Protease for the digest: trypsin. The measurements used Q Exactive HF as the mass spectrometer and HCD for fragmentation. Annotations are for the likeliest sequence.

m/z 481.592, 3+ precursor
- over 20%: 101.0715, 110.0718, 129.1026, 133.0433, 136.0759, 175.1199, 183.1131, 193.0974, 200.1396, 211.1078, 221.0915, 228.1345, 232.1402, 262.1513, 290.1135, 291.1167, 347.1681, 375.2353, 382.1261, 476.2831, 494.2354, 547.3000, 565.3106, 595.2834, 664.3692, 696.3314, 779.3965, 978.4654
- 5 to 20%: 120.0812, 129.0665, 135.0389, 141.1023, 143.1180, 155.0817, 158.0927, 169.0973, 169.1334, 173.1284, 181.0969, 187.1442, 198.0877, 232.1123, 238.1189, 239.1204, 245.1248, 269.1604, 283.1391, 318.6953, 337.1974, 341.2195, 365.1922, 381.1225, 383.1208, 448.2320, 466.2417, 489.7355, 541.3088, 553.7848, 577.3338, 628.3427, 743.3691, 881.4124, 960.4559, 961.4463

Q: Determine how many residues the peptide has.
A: 14 residues long.

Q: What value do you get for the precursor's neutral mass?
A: Subtract 1.00728 from the m/z and multiply the result by 3: 1441.754 Da.

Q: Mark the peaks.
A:
- 476.2831: y4
- 110.0718: H immonium
- 375.2353: y3
- 228.1345: b3
- 200.1396: a3
- 175.1199: y1
- 262.1513: y2
- 547.3000: b6-H2O
- 565.3106: b6
- 466.2417: b5
- 577.3338: y5
- 245.1248: y2-NH3
- 158.0927: y1-NH3
- 365.1922: b4
- 448.2320: b5-H2O
- 337.1974: a4

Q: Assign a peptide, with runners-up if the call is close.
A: GGLHTVVDSTTLSR (almost certain, 99%)

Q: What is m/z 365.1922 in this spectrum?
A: m/z 365.1922 is identified as b4, representing the first 4 residues (GGLH), charge 1+.